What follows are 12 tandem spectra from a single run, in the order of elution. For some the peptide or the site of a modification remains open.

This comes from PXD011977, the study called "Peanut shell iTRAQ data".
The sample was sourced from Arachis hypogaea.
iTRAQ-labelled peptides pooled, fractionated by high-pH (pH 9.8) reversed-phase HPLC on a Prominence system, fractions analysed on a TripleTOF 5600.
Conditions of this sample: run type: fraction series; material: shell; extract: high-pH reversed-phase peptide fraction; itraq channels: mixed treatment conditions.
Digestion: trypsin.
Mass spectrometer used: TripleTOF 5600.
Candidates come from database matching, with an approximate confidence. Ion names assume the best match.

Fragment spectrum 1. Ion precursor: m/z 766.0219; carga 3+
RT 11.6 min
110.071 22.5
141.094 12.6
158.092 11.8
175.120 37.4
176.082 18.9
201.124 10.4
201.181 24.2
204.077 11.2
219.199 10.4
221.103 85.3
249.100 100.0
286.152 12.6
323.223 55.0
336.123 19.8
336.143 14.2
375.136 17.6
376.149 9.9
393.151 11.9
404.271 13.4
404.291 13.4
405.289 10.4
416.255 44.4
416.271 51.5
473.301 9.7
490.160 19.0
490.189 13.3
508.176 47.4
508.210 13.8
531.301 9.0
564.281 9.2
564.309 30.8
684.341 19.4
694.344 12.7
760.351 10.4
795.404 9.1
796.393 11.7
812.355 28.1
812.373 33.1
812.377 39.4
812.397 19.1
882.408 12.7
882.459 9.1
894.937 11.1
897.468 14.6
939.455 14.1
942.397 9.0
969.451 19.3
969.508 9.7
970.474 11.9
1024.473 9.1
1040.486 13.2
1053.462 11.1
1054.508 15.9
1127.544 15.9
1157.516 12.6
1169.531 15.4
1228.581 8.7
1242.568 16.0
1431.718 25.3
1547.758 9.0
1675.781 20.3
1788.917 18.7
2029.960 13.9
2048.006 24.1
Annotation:
- y1+, 175.120
- y3+, 416.255
- y5+, 694.344
- y6+, 795.404
- y8+, 969.451
- y9+, 1040.486
- y10+, 1127.544
- y10++, 564.281
- y11+, 1242.568
- b5+, 812.377
- b7+, 1054.508
- b8+, 1169.531
- y1-NH3+, 158.092
- y2-NH3+, 286.152
- p-NH3+++, 760.351
- immonium H, 110.071
Putative IDs:
- [iTRAQ8plex]-Q[Ammonia-loss]HSGDIEDSASSTYDLQR	fair, 70%
Precursor neutral mass: 2295.044 Da

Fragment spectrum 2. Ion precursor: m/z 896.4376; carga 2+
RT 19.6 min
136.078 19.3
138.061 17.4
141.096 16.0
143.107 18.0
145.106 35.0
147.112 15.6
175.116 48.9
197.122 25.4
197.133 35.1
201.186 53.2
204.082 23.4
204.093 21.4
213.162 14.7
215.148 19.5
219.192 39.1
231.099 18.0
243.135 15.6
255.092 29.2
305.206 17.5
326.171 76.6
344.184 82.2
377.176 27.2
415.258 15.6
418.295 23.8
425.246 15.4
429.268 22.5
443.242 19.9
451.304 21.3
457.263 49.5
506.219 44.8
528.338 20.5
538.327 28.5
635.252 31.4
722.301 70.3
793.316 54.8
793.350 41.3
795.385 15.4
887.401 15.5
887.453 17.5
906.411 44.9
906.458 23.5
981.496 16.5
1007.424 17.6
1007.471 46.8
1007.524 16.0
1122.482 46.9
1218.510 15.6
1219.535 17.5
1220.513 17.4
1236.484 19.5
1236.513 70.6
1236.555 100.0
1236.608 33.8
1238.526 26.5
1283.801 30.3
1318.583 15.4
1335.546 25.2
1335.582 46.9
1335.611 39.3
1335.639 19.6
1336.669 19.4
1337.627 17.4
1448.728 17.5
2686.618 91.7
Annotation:
- y1+, 175.116
- y3+, 377.176
- y4+, 506.219
- y5+, 635.252
- y6+, 722.301
- y7+, 793.316
- y8+, 906.411
- y9+, 1007.471
- y10+, 1122.482
- y11+, 1236.513
- y12+, 1335.611
- b3+, 344.184
- b4+, 457.263
- y11-H2O+, 1218.510
- y12-NH3+, 1318.583
- b3-H2O+, 326.171
- b5-H2O+, 538.327
- a4+, 429.268
Putative IDs:
- ITELVNDTLASEESDR	firm, 99%
Mods: none
Formula: C73H122N20O32
Cleavages seen: 12 of 15
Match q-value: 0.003
Precursor neutral mass: 1790.861 Da

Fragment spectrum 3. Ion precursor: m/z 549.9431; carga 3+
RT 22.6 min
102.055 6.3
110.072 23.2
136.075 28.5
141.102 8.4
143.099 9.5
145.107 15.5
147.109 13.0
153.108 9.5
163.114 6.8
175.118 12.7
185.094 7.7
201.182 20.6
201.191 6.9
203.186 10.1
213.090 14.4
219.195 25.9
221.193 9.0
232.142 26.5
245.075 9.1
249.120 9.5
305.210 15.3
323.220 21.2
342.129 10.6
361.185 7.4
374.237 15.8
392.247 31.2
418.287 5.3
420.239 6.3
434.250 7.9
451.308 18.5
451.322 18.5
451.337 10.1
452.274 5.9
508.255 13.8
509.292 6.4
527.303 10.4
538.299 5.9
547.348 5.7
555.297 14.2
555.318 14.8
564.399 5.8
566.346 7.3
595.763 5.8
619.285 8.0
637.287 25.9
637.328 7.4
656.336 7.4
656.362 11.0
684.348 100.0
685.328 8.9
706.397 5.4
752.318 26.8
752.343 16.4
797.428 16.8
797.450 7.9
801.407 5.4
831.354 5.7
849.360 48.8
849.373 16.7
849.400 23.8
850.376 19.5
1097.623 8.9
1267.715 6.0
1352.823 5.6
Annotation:
- y1+, 175.118
- y2+, 232.142
- y3+, 361.185
- y4+, 508.255
- y5+, 637.287
- y6+, 752.318
- y7+, 849.373
- b1+, 392.247
- b2+, 555.318
- b3+, 684.348
- b4+, 797.428
- y5-H2O+, 619.285
- y7-H2O+, 831.354
- a2+, 527.303
- a3+, 656.362
- int. PDE, 342.129
- immonium E, 102.055
- immonium Y, 136.075
- cleaved tag, 305.210
- y7+ M+1, 850.376
Putative IDs:
- [iTRAQ8plex]-SYELPDEFEGR via the M+2 peak	firm, 99%
Mods: an iTRAQ 8-plex tag on the N-terminus
Formula: C66[13C]7H108N17[15N]O25
Cleavages seen: 10 of 10
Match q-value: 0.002
Precursor neutral mass: 1646.807 Da (M+2 peak)

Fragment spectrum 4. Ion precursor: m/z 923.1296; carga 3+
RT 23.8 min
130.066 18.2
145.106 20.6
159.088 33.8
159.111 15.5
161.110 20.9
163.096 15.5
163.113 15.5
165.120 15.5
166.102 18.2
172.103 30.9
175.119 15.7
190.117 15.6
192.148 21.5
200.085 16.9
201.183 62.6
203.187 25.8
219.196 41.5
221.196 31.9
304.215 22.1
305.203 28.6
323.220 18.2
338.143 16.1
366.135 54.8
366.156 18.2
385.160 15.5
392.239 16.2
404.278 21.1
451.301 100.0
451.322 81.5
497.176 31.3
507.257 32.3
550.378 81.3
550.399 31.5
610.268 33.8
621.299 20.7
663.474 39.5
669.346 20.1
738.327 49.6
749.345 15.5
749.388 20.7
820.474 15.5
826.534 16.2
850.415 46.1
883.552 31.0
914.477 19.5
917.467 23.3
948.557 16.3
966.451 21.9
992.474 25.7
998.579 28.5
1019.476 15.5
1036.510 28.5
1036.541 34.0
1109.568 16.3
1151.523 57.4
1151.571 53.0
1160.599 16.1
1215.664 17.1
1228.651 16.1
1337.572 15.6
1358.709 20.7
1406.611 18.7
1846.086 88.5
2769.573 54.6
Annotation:
- y1+, 451.322
- y2+, 550.378
- y3+, 663.474
- y4+, 826.534
- y5+, 883.552
- y6+, 998.579
- b1+, 392.239
- b5+, 850.415
- b7+, 1036.510
- b7-NH3+, 1019.476
Putative IDs:
- [iTRAQ8plex]-SN[Deamidated]NQTSVDWSETDDGYIVK[iTRAQ8plex]	tentative, 45%
- [iTRAQ8plex]-SNN[Deamidated]QTSVDWSETDDGYIVK[iTRAQ8plex]	tentative, 40%
- [iTRAQ8plex]-SNNQ[Deamidated]TSVDWSETDDGYIVK[iTRAQ8plex]	speculative, 10%
Too few site-determining ions to place the modification firmly.
Precursor neutral mass: 2766.367 Da

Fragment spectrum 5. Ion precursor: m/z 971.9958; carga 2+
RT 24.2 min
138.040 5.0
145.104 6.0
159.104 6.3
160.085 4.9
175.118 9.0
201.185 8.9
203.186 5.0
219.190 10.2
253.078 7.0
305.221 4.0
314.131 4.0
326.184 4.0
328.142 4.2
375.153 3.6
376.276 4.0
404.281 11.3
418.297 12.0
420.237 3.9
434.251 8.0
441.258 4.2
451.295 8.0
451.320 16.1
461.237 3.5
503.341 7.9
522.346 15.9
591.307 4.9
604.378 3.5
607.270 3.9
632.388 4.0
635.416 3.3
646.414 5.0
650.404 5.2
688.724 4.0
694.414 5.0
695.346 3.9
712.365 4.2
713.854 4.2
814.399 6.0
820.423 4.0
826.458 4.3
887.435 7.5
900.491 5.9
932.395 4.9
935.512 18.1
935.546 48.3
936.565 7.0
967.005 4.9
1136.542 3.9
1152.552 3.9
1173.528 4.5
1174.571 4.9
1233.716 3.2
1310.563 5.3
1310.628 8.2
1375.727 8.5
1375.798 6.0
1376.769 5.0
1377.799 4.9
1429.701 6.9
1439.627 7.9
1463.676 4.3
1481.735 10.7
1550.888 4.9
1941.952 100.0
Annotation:
- y1+, 175.118
- y10+, 1173.528
- y11+, 1310.628
- y12+, 1439.627
- b1+, 404.281
- b2+, 503.341
- b3+, 632.388
- b5+, 826.458
- a1+, 376.276
Putative IDs:
- [iTRAQ8plex]-VVEHGGWPSWVNDR via the M+1 peak	fair, 65%
Precursor neutral mass: 1941.977 Da (M+1 peak)

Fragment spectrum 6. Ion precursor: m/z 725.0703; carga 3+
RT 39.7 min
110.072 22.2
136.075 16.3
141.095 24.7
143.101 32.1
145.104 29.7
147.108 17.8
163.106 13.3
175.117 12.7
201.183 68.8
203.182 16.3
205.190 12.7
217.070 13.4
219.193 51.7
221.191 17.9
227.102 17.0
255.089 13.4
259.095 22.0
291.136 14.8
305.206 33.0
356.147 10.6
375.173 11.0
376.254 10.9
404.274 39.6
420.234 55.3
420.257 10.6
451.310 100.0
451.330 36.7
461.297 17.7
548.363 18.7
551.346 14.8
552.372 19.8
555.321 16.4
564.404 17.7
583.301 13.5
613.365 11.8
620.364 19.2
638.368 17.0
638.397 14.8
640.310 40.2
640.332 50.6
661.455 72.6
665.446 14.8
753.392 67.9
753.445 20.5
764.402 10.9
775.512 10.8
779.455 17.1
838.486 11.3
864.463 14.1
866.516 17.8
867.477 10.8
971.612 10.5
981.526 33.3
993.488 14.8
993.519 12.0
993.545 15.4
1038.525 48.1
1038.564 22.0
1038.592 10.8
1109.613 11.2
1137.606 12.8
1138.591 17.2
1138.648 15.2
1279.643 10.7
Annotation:
- y1+, 451.310
- y2+, 564.404
- y3+, 661.455
- y4+, 775.512
- b1+, 420.234
- b2+, 583.301
- b3+, 640.332
- b6+, 981.526
- b7+, 1038.525
- b8+, 1137.606
- y6-CH4SO+, 971.612
- a8+, 1109.613
- immonium Y, 136.075
Putative IDs:
- [iTRAQ8plex]-DYGLIDGVIM[Oxidation]NPLK[iTRAQ8plex] via the M+1 peak	speculative, 35%
- [iTRAQ8plex]-DYGLLDGVIM[Oxidation]NPLK[iTRAQ8plex] via the M+1 peak	speculative, 35%
- [iTRAQ8plex]-DYGLIDGVIM[Oxidation]N[Deamidated]PLK[iTRAQ8plex]	speculative, 30%
Precursor neutral mass: 2172.189 Da (M+1 peak)

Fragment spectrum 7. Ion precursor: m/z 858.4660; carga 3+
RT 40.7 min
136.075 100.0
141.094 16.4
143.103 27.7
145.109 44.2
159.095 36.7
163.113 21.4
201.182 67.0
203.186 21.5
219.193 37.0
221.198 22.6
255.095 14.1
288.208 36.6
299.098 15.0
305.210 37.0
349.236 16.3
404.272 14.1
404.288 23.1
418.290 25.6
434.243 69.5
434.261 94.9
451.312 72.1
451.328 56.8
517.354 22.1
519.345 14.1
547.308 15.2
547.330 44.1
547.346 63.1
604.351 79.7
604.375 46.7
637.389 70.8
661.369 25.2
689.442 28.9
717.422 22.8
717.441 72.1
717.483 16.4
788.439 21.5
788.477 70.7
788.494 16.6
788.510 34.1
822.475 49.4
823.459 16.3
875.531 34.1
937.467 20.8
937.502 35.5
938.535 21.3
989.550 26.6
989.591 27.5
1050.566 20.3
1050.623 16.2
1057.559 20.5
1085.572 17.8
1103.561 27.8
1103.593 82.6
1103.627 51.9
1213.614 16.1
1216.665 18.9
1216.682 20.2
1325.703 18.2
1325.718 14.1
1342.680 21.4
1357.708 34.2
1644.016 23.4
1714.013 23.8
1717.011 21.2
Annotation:
- y1+, 451.312
- y2+, 637.389
- y4+, 822.475
- y5+, 937.502
- y9+, 1357.708
- b1+, 434.261
- b2+, 547.346
- b3+, 604.351
- b4+, 717.441
- b5+, 788.477
- b6+, 875.531
- b7+, 989.550
- b8+, 1103.593
- b9+, 1216.682
- b8-H2O+, 1085.572
- a2+, 519.345
- immonium Y, 136.075
- cleaved tag, 305.210
Putative IDs:
- [iTRAQ8plex]-EIGLASNNIGSYIN[Deamidated]GQWK[iTRAQ8plex]	good, 90%
Mods: an iTRAQ 8-plex tag on the N-terminus, deamidation on N14 and an iTRAQ 8-plex tag on K18
Formula: C101[13C]14H181N29[15N]2O35
Cleavages seen: 13 of 17
Precursor neutral mass: 2572.376 Da

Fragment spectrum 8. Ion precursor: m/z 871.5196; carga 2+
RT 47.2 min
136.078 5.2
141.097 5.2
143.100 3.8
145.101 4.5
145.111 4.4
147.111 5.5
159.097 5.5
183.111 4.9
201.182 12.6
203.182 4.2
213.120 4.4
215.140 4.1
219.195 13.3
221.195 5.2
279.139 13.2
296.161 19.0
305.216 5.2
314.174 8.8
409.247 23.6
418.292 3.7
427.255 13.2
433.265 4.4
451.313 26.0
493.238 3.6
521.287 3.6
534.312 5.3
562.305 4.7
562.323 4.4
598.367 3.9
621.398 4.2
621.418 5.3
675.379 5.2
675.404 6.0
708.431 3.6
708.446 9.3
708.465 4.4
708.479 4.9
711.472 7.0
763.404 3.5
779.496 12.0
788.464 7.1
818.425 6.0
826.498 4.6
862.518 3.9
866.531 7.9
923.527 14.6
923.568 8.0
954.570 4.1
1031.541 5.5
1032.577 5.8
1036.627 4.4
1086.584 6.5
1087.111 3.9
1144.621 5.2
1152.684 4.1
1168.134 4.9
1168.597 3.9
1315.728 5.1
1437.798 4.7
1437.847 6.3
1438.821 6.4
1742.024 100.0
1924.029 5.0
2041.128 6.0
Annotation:
- y1+, 451.313
- y3+, 711.472
- y4+, 826.498
- y5+, 954.570
- b1+, 433.265
- b2+, 562.305
- b3+, 675.404
- a2+, 534.312
- p-H2O++, 862.518
- p+, 1742.024
Putative IDs:
- [iTRAQ8plex]-QELIQDLFK[iTRAQ8plex]	good, 85%
Mods: an iTRAQ 8-plex tag on the N-terminus and an iTRAQ 8-plex tag on K9
Formula: C66[13C]14H132N18[15N]2O22
Cleavages seen: 7 of 8
Precursor neutral mass: 1741.025 Da

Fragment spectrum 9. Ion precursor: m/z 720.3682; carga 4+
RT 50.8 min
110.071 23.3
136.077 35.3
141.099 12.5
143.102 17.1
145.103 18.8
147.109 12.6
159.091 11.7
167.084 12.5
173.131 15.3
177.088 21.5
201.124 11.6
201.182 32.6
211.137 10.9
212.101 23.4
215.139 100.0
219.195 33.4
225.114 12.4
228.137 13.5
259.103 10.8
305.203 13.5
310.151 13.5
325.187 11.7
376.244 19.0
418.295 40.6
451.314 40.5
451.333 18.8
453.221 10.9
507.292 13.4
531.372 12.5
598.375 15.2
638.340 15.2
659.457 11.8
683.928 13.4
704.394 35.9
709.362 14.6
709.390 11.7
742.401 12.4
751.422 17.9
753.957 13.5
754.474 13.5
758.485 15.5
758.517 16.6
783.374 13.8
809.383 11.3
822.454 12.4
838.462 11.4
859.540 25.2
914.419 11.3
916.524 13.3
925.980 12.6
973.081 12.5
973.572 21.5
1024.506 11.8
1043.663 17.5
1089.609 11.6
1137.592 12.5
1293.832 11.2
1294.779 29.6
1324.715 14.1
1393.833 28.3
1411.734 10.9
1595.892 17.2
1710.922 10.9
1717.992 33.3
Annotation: no ion series assigned
Putative IDs: unidentified
Precursor neutral mass: 2877.444 Da

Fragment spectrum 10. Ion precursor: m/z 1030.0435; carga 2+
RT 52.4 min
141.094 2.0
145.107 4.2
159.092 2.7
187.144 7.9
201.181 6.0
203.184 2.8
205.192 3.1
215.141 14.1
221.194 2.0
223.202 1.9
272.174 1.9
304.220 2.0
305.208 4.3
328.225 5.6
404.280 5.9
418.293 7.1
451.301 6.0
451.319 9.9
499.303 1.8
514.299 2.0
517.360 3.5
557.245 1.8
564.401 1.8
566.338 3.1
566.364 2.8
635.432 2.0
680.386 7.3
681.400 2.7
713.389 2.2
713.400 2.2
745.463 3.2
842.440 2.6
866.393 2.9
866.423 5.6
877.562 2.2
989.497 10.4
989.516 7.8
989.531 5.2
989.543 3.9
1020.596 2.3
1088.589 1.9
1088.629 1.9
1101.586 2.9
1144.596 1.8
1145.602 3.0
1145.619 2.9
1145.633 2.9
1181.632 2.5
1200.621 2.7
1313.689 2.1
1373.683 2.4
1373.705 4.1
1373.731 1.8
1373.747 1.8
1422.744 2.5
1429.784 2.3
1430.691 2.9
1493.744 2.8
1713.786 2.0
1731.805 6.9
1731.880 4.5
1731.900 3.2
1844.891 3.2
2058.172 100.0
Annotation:
- y1+, 451.319
- y2+, 566.338
- y9+, 1181.632
- b1+, 418.293
- b12+, 1422.744
- b13+, 1493.744
Putative IDs:
- [iTRAQ8plex]-LAGFNAFGGPADAN[Deamidated]K[iTRAQ8plex]	speculative, 20%
- [iTRAQ8plex]-INESFRAPC[Carbamidomethyl]NDK[iTRAQ8plex]	speculative, 15%
The fragments do not clearly separate these candidates.
Precursor neutral mass: 2058.072 Da

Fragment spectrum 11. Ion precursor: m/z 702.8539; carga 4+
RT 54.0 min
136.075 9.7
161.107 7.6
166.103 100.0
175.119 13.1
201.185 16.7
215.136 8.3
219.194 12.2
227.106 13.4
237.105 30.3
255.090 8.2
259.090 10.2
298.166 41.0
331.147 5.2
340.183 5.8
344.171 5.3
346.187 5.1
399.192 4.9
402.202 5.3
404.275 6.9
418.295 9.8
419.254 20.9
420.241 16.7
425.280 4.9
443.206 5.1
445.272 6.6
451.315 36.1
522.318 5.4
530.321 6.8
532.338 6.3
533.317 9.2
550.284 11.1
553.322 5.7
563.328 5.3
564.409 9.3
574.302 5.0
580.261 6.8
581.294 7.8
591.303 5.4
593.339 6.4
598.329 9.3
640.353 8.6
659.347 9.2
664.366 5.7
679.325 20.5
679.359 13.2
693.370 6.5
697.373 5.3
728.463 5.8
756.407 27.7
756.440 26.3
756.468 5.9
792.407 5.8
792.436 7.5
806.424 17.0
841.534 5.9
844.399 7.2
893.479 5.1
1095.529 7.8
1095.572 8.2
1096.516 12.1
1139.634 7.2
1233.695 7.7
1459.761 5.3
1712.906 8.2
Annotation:
- y1+, 175.119
- y4+, 530.321
- y6+, 756.440
- y10+, 1139.634
- y15+, 1712.906
- b1+, 419.254
- b4+, 792.436
- b5+, 893.479
- b7+, 1095.529
Putative IDs:
- [iTRAQ8plex]-NMEITSDPPTFMQAAIPEILER via the M+1 peak	tentative, 40%
- [iTRAQ8plex]-N[Deamidated]MEITSDPPTFMQAAIPEILER	speculative, 5%
Deamidation and a 13C precursor both add about 1 Da.
Precursor neutral mass: 2807.386 Da (M+1 peak)

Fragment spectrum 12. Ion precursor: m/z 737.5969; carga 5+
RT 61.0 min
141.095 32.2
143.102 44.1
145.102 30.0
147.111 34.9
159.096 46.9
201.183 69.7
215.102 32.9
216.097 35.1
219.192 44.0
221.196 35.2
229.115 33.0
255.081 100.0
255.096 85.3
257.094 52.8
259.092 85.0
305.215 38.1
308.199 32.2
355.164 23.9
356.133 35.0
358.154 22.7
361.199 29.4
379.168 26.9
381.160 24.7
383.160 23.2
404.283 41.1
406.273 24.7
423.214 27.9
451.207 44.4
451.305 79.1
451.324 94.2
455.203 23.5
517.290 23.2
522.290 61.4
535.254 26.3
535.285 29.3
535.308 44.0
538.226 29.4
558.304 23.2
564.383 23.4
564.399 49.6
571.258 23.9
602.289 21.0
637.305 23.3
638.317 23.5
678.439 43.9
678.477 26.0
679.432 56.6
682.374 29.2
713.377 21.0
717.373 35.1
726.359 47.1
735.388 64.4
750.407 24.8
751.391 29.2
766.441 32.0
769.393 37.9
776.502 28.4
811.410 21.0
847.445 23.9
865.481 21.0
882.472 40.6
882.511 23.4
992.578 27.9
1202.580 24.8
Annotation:
- y1+, 451.324
- y4+, 678.439
- b2+, 535.308
- b3+, 682.374
- b4+, 769.393
- b5+, 882.472
- b2-H2O+, 517.290
- b4-H2O+, 751.391
Putative IDs:
- [iTRAQ8plex]-TEFSLPPLM[Oxidation]TLLPGEPGTGGSSTPSMVGAVK[iTRAQ8plex] via the M+1 peak	speculative, 30%
- [iTRAQ8plex]-TEFSLPPLMTLLLGEPGTGGSSTPSMVGAVK[iTRAQ8plex] via the M+1 peak	speculative, 25%
The fragments do not clearly separate these candidates.
Precursor neutral mass: 3682.948 Da (M+1 peak)